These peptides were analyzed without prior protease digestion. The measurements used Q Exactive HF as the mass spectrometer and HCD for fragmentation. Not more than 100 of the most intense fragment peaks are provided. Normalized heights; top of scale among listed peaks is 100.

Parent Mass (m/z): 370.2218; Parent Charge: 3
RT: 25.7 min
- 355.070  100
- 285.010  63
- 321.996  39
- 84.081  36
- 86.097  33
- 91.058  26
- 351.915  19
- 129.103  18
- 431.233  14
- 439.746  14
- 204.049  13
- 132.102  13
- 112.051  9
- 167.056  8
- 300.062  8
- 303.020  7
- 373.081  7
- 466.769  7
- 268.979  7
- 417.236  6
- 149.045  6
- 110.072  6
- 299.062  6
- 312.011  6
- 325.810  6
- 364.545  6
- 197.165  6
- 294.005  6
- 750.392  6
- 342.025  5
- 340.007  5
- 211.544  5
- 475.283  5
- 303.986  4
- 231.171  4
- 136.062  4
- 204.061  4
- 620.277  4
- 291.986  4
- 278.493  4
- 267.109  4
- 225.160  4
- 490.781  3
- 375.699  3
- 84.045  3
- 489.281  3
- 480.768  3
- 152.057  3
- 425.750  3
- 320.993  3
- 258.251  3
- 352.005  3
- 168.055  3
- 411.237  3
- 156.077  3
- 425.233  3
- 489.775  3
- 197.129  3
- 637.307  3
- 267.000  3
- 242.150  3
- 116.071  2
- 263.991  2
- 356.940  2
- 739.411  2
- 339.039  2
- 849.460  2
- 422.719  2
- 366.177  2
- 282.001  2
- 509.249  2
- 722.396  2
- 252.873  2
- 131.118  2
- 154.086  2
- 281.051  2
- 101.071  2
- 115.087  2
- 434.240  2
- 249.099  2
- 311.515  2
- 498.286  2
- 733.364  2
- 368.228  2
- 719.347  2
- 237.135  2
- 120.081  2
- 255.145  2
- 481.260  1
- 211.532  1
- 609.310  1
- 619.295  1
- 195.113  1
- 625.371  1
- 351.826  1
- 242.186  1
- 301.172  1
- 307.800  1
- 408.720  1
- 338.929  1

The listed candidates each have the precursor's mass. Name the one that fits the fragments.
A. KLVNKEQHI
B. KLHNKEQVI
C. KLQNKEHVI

(C)
b and y ions matched in the spectrum: 5 for A, 7 for B and 10 for C.

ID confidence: 0.99
Peaks accounted for: 132.102 y1 | 231.171 y2 | 368.228 y3 | 625.371 y5 | 739.411 y6 | 434.240 y7++ | 490.781 y8++ | 242.186 b2 | 439.746 b7++ | 489.281 b8++ | 849.460 y7-H2O | 425.233 y7-H2O++ | 225.160 b2-NH3 | 431.233 b7-NH3++ | 480.768 b8-NH3++ | 364.545 parent-NH3+++ | 84.045 imm(E-H2O) | 84.081 imm(K-NH3) | 86.097 imm(L/I) | 101.071 imm(Q) | 110.072 imm(H)